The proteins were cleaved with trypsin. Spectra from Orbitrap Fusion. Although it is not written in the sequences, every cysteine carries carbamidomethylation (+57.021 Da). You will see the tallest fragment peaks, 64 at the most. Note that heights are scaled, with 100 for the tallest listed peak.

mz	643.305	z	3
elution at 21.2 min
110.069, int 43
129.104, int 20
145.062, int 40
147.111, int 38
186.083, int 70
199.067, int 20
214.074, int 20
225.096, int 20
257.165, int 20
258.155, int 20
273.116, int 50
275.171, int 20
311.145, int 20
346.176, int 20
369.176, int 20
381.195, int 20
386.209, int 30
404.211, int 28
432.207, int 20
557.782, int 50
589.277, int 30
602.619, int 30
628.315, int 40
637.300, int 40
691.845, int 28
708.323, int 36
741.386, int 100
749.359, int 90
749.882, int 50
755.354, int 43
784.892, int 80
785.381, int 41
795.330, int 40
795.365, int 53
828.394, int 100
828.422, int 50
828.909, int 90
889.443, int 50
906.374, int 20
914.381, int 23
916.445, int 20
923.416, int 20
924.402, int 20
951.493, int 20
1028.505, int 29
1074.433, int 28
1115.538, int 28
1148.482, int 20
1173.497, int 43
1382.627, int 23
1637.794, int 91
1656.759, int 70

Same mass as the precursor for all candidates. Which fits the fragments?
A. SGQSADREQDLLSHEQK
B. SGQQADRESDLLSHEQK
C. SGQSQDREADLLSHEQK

Candidate A: SGQSADREQDLLSHEQK. Matched b and y fragment ions: 12 for A, 9 for B and 10 for C.

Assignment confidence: near certain
Explained peaks: [(741.386, "y(6)+"), (828.394, "y(14)++"), (1637.794, "y(14)-H2O+"), (749.359, "y(12)++"), (784.892, "y(13)++"), (273.116, "b(3)+"), (110.069, "Imm-H"), (145.062, "b(2)+"), (628.315, "y(5)+"), (637.300, "precursor-H2O+++"), (147.111, "y(1)+"), (386.209, "y(3)-H2O+"), (404.211, "y(3)+"), (691.845, "y(11)++"), (1074.433, "b(10)+"), (275.171, "y(2)+"), (225.096, "internal SH"), (951.493, "y(8)-H2O+")]